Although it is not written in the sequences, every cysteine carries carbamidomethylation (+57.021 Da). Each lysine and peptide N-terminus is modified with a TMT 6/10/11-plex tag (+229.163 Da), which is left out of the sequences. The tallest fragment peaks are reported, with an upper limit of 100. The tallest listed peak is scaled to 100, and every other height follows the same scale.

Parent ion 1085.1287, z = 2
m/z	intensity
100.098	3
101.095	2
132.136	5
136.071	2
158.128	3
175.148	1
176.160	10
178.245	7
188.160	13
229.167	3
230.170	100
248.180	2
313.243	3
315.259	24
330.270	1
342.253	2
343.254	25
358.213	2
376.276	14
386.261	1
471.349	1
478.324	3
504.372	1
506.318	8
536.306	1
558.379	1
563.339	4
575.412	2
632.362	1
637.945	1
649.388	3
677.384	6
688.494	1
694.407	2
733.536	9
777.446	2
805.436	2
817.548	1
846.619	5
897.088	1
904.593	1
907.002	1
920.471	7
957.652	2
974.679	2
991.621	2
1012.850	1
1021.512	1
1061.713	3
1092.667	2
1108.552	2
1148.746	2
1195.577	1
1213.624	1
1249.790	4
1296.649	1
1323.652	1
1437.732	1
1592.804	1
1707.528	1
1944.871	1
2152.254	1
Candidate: IYGNQDTSSQLKK
Probability correct: 0.99
PTMs: only the fixed ones | Calculated mass: 2168.2410 Da | Precursor error: +0.9 ppm | Share of listed intensity explained: 72% | Bond coverage: 12 of 12 | Protein's organism: Homo sapiens
Peak identities: 376.276 -> y1; 733.536 -> y2; 846.619 -> y3; 974.679 -> y4; 1061.713 -> y5; 1148.746 -> y6; 1249.790 -> y7; 343.254 -> b1; 506.318 -> b2; 563.339 -> b3; 677.384 -> b4; 805.436 -> b5; 920.471 -> b6; 1021.512 -> b7; 1108.552 -> b8; 1195.577 -> b9; 1323.652 -> b10; 957.652 -> y4-NH3; 315.259 -> a1; 478.324 -> a2; 649.388 -> a4; 777.446 -> a5; 230.170 -> intact tag

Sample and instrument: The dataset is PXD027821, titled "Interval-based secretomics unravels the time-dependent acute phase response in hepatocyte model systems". Sample from Homo sapiens. Digest: trypsin. The experiment used Q Exactive as its mass spectrometer.